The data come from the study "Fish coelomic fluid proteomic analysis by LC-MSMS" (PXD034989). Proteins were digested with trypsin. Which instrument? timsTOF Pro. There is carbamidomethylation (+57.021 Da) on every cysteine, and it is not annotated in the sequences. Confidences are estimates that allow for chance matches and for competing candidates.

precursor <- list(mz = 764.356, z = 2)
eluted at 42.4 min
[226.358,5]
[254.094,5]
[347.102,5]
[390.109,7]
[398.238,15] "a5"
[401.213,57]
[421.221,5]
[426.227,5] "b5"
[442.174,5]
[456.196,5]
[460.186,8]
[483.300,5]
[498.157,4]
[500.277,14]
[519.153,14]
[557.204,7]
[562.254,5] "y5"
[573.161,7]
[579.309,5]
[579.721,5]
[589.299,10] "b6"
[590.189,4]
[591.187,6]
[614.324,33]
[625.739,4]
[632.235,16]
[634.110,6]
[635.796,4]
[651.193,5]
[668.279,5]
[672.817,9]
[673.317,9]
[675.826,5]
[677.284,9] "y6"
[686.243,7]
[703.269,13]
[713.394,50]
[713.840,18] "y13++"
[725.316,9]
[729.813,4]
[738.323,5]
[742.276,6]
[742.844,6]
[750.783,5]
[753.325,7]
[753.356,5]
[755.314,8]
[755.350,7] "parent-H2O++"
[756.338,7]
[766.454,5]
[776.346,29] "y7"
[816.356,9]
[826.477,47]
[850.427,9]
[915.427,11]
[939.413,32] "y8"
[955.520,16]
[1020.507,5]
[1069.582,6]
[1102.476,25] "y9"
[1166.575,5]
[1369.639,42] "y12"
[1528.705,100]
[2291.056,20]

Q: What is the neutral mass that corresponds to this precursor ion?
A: Applying (m/z − 1.00728) × 2 yields 1526.697 Da.

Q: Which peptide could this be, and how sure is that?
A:
1. TGPGLYYVDSEGNR (confidence 99%)

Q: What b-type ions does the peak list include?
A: b5 and b6.